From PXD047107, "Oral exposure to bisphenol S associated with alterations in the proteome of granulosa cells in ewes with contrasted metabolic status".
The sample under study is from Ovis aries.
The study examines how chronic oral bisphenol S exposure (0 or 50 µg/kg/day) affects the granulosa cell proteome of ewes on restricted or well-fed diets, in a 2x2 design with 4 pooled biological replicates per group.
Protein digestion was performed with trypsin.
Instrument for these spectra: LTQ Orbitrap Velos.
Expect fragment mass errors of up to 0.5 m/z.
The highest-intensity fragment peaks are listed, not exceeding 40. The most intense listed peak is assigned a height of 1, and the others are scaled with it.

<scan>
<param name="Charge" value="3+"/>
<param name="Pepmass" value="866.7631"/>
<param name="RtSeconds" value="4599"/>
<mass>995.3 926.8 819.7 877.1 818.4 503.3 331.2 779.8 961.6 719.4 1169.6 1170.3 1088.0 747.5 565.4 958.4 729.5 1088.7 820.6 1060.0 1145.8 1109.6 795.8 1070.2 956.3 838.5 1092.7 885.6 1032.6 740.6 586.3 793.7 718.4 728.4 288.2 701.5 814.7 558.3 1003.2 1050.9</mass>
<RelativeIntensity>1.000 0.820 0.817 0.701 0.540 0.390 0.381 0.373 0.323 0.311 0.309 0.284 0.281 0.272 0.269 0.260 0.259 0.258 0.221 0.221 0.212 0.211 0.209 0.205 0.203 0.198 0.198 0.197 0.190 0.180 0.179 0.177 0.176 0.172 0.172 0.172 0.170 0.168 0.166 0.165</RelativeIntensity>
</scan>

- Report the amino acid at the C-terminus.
  R (arginine).

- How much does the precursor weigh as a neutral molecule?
  Mass (neutral) 2597.267 Da, computed as (m/z − 1.00728) × 3.

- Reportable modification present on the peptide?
  No, none to report.

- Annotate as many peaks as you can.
  331.2 (y2 +RR), 503.3 (y4 +GD), 740.6 (y13(2+)), 819.7 (y15(2+) +GT), 877.1 (y16(2+) +D), 926.8 (y17(2+) +V), 995.3 (y18(2+) +H), 1060.0 (y19(2+) +E), 1088.0 (y20(2+) +G), 1169.6 (y21(2+) +Y), 747.5 (b6), 961.6 (b8 +VD), 728.4 (y6-H2O), 885.6 (y8-NH3), 1032.6 (y9-NH3), 729.5 (b6-H2O or y6-NH3)

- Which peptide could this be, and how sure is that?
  {"FLYGEHVDGTAFVIFGVQDGDRR": "99%"}